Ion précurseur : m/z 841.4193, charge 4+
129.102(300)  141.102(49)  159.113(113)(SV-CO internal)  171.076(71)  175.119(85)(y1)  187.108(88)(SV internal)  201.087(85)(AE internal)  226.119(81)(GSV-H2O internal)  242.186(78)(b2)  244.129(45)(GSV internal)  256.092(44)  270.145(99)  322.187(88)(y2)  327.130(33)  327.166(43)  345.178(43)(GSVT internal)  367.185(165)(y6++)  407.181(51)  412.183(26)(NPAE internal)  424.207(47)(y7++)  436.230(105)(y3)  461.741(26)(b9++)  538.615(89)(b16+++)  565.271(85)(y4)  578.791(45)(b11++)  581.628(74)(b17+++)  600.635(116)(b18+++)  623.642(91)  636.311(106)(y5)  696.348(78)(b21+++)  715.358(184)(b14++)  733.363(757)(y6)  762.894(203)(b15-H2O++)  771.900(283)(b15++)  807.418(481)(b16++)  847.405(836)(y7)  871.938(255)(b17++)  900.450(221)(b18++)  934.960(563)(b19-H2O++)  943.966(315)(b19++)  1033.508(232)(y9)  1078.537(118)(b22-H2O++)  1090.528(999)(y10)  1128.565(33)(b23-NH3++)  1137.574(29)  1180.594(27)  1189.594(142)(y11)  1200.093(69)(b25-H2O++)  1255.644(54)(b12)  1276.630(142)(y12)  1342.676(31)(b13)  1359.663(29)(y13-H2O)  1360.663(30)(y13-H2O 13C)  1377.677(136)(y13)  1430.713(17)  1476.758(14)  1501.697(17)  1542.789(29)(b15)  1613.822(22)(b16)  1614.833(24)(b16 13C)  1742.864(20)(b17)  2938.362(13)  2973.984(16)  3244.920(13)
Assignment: LKTEQGGAHFSVSSLAEGSVTSVGSVNPAENFR
ID confidence: 0.99
PTMs: none
Formula: C144H228N42O51
Precursor mass error: -1.7 ppm
Backbone bonds with an ion: 23 of 32
Protein's organism: Homo sapiens
Precursor neutral mass: 3361.648 Da

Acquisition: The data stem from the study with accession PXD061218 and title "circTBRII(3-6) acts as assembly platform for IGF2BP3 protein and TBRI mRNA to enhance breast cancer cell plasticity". Sample source (organism): Homo sapiens. Sample details: strain: MDA-MB-231; material: cell lysate; extract: RNA pull-down with biotinylated antisense probe, on-bead tryptic digest. Enzyme: trypsin. Fragmentation was carried out by HCD, with Orbitrap Exploris 480 as the instrument.